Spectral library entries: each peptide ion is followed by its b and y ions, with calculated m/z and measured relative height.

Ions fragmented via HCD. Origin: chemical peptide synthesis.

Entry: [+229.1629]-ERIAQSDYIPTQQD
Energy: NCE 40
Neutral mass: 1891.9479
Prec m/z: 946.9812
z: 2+
ProductMz	abundance	annotation
134.045	40	y1
262.103	100	y2
359.213	40	b1
390.162	20	y3
491.210	10	y4
515.280	999	b7^2
588.262	80	y5
596.812	220	b8^2
628.398	20	b3
653.354	60	b9^2
699.435	30	b4
827.494	20	b5
914.526	30	b6
1029.553	889	b7
1192.616	210	b8
1305.700	50	b9

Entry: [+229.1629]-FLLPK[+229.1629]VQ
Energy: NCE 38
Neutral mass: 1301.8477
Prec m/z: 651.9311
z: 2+
ProductMz	abundance	annotation
147.076	50	y1
246.145	10	y2
350.731	20	y4^2
377.239	470	b1
407.273	10	y5^2
490.323	639	b2
529.362	290	b5^2
578.897	270	b6^2
603.403	729	y3
700.456	999	y4
813.540	180	y5
926.624	140	y6
1057.717	10	b5

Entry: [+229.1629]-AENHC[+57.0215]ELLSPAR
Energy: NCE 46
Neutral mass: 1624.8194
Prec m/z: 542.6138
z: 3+
ProductMz	abundance	annotation
175.119	390	y1
246.156	30	y2
301.207	190	b1
341.180	240	b4^2
343.209	160	y3
421.195	80	b5^2
430.250	789	b2
485.716	90	b6^2
542.258	40	b7^2
543.325	240	y5
544.293	999	b3
656.409	190	y6
681.352	170	b4
785.452	130	y7
945.482	90	y8

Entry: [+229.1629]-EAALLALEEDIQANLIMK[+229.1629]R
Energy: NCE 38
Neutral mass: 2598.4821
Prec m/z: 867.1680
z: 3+
ProductMz	abundance	annotation
175.119	250	y1
266.692	10	y2^2
332.212	30	y3^2
359.213	370	b1
388.754	30	y4^2
430.250	360	b2
445.296	30	y5^2
501.287	749	b3
532.377	40	y2
537.836	50	y7^2
601.866	100	y8^2
614.371	999	b4
658.408	340	y9^2
663.417	110	y3
715.921	50	y10^2
727.455	809	b5
776.501	120	y4
780.443	90	y11^2
798.492	929	b6
844.964	60	y12^2
889.585	90	y5
901.506	80	y13^2
911.576	230	b7
937.024	90	y14^2
993.566	70	y15^2
1003.628	180	y6
1040.619	150	b8
1050.108	40	y16^2
1074.666	290	y7
1085.627	40	y17^2
1121.146	30	y18^2
1169.661	70	b9
1202.724	280	y8
1213.193	50	b18^2
1284.688	300	b10
1315.808	130	y9
1397.773	50	b11
1430.835	90	y10
1559.878	100	y11
1688.920	100	y12
1802.004	60	y13
1873.042	70	y14
1986.125	40	y15

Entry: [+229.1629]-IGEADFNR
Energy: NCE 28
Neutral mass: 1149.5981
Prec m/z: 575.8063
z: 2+
ProductMz	abundance	annotation
175.119	240	y1
343.254	220	b1
400.276	30	b2
436.230	999	y3
529.318	190	b3
551.257	30	y4
600.355	70	b4
622.294	140	y5
715.382	969	b5
751.337	10	y6
808.358	200	y7
862.451	110	b6
976.494	110	b7

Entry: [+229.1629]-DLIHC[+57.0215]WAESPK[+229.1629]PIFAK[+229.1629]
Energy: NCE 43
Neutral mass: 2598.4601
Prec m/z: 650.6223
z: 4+
ProductMz	abundance	annotation
345.197	310	b1
354.716	290	b4^2
376.276	200	y1
434.731	240	b5^2
447.313	180	y2
458.281	649	b2
527.771	40	b6^2
563.289	30	b7^2
571.365	999	b3
581.392	40	y6^2
594.381	210	y3
627.811	10	b8^2
629.918	220	y7^2
673.434	160	y8^2
707.465	40	y4
708.424	200	b4
737.955	70	y9^2
773.474	130	y10^2
804.518	340	y5
866.514	40	y11^2
868.455	30	b5
898.482	10	b11^2
946.529	20	y12^2
1161.776	10	y6

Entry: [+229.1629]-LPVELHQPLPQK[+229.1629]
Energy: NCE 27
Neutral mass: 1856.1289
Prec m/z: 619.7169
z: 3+
ProductMz	abundance	annotation
301.197	160	y3^2
343.254	50	b1
357.739	10	y4^2
376.276	30	y1
406.266	80	y5^2
459.784	250	b6^2
470.295	70	y6^2
504.334	10	y2
523.813	999	b7^2
538.824	40	y7^2
572.340	50	b8^2
595.366	60	y8^2
601.387	410	y3
628.882	300	b9^2
668.418	70	b4
714.471	20	y4
757.948	30	y11^2
781.502	80	b5
811.524	340	y5
918.561	50	b6
939.582	10	y6
1046.620	30	b7

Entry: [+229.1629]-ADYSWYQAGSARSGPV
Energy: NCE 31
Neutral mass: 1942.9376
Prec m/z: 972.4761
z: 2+
ProductMz	abundance	annotation
215.139	200	y2
272.160	60	y3
301.207	230	b1
359.193	30	y4
416.234	999	b2
515.294	60	y5
579.298	230	b3
586.331	60	y6
666.330	290	b4
673.363	50	y7
730.384	160	y8
793.383	240	b12^2
801.421	200	y9
836.899	70	b13^2
852.409	220	b5
865.410	80	b14^2
913.937	40	b15^2
929.480	190	y10
1015.472	190	b6
1092.543	230	y11
1143.531	150	b7
1214.568	100	b8
1271.589	30	b9
1278.623	110	y12
1358.621	30	b10
1365.655	150	y13
1429.659	20	b11
1528.718	230	y14
1643.745	60	y15

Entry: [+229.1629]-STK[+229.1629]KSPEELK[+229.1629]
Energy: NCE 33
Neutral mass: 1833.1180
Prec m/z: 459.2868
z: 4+
ProductMz	abundance	annotation
245.184	60	y2^2
301.872	40	b4^3
363.234	40	b6^3
376.276	999	y1
406.248	80	b7^3
422.753	80	y5^2
449.262	90	b8^3
452.305	350	b4^2
489.360	470	y2
495.821	669	b5^2
608.869	170	b7^2
618.402	360	y3
673.390	260	b8^2
747.445	120	y4
844.498	220	y5

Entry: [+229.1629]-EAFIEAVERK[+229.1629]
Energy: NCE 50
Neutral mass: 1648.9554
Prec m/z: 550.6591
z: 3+
ProductMz	abundance	annotation
266.692	60	y2^2
331.213	300	y3^2
359.213	629	b1
376.276	420	y1
416.266	40	y5^2
430.250	909	b2
532.377	30	y2
537.329	10	y7^2
577.318	999	b3
661.419	10	y3
690.402	330	b4
760.488	10	y4
819.445	290	b5
831.525	40	y5
890.482	80	b6
960.568	40	y6
989.551	10	b7
1073.652	30	y7
1118.593	20	b8

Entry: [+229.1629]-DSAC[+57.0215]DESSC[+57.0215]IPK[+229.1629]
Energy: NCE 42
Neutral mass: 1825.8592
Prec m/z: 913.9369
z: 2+
ProductMz	abundance	annotation
345.197	400	b1
376.276	210	y1
432.229	210	b2
473.328	999	y2
503.266	140	b3
586.413	30	y3
663.297	80	b4
746.443	20	y4
778.324	300	b5
833.475	20	y5
907.366	110	b6
920.507	20	y6
994.398	60	b7
1049.550	10	y7
1081.431	50	b8
1241.461	60	b9
1354.545	10	b10

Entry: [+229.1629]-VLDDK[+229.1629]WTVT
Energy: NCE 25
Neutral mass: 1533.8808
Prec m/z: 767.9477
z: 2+
ProductMz	abundance	annotation
329.239	240	b1
442.323	90	b2
515.321	80	b5^2
557.350	370	b3
608.361	220	b6^2
658.884	420	b7^2
672.377	340	b4
708.419	999	b8^2
863.519	280	y5
978.546	210	y6
1093.573	40	y7
1206.657	110	y8

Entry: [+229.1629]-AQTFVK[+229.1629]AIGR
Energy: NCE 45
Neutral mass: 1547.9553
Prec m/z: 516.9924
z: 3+
ProductMz	abundance	annotation
175.119	999	y1
232.140	330	y2
301.207	629	b1
345.224	160	y3
387.263	130	y5^2
416.262	330	y4
429.266	549	b2
436.798	60	y6^2
510.332	100	y7^2
530.314	789	b3
560.856	100	y8^2
567.358	719	b6^2
602.876	220	b7^2
624.885	130	y9^2
677.382	639	b4
687.929	120	b9^2
773.519	110	y5
776.450	400	b5
872.588	100	y6
1019.656	140	y7
1120.704	130	y8
1133.708	10	b6
1248.763	30	y9